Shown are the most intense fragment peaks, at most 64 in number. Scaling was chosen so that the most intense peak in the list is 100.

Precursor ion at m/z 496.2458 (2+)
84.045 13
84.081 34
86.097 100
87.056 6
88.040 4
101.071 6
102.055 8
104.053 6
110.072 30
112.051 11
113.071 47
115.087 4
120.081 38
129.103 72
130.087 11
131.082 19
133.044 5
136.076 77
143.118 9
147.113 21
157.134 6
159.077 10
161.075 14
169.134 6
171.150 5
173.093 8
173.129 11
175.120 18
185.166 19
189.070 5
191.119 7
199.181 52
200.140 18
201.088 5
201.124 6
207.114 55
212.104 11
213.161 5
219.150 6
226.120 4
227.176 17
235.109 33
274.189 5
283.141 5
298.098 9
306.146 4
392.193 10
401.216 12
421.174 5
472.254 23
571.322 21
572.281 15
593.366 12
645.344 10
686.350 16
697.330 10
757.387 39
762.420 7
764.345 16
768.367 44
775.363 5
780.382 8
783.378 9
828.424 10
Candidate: YAADVAPER 99%
Explained intensity: 30%
Backbone bonds with an ion: 7 of 8
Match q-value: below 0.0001
Observed mass: 990.477 Da
Residues the ladder does not order: P7-E8
Identified fragments: [(84.045, "imm E-H2O"), (88.040, "imm D"), (102.055, "imm E"), (136.076, "imm Y"), (175.120, "y1"), (207.114, "a2"), (235.109, "b2"), (306.146, "b3"), (401.216, "y3"), (421.174, "b4"), (472.254, "y4"), (571.322, "y5"), (686.350, "y6"), (757.387, "y7"), (828.424, "y8")]

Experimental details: Proteins extracted from anaerobic cultures, FASP trypsin digestion (30 kDa filters), desalted; 1 µg peptides on XSelect CSH C18 nanoLC, 90 min gradient, Orbitrap Fusion DDA, HCD MS2 at 30,000 resolution, 5 m/z isolation window. Recorded for this sample: organism: mouse cecal microbiota; treatment: 100% U-13C glucose labelling; medium: deoxygenated M9 medium with 0.3 g/L sodium thioglycolate; setting: anaerobic incubation. Digest: trypsin. Instrument: Orbitrap Fusion Lumos, HCD.